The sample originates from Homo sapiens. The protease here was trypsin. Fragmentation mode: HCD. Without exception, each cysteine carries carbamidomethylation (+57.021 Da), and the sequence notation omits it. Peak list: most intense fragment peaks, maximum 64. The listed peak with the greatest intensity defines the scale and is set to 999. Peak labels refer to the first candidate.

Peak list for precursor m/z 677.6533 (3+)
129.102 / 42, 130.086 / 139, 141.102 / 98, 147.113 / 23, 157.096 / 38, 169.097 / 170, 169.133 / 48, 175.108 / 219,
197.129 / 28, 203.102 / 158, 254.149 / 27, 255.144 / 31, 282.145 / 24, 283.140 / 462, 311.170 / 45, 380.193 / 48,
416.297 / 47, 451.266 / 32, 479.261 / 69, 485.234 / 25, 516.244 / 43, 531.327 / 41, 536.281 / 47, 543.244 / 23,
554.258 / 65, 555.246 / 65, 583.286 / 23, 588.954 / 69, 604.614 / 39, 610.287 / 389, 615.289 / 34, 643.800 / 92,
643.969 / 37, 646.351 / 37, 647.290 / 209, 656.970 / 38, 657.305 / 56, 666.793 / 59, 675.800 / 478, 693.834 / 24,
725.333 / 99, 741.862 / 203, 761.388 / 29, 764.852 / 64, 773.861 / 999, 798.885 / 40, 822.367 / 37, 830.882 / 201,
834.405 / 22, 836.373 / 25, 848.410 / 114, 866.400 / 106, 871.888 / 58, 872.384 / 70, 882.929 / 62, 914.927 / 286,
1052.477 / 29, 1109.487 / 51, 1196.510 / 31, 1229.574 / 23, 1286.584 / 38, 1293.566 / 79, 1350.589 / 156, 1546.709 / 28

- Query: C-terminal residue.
  It is arginine (R).

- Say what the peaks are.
  129.102 int. VG-CO | 141.102 int. PA-CO | 157.096 int. VG | 169.097 int. PA | 169.133 int. PV-CO | 175.108 a2 | 197.129 int. PV | 203.102 b2 | 254.149 int. PVG | 282.145 b3-H2O | 283.140 int. PAN | 311.170 int. NPV | 380.193 int. PANP | 416.297 y3 | 479.261 int. PANPV | 485.234 b5 | 531.327 y4 | 536.281 int. PANPVG | 555.246 y10^2+ | 610.287 y18^3+ | 615.289 y12-CH4SO^2+ | 643.800 y13-CH4SO^2+ | 643.969 y19^3+ | 646.351 y5 | 647.290 y12^2+ | 666.793 y13-H2O^2+ | 675.800 y13^2+ | 725.333 y14^2+ | 741.862 y15-CH4SO^2+ | 764.852 y15-H2O^2+ | 773.861 y15^2+ | 798.885 y16-CH4SO^2+ | 822.367 y16-NH3^2+ | 830.882 y16^2+ | 834.405 y17-CH4SO^2+ | 848.410 y7 | 866.400 y17^2+ | 872.384 b18^2+ | 882.929 y18-CH4SO^2+ | 914.927 y18^2+ | 1109.487 y10 | 1196.510 y11 | 1229.574 y12-CH4SO | 1293.566 y12 | 1350.589 y13 | 1546.709 y15

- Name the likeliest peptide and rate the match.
  TTPANPVGPSGGM(ox)SDDDKIR
Assignment confidence: 0.99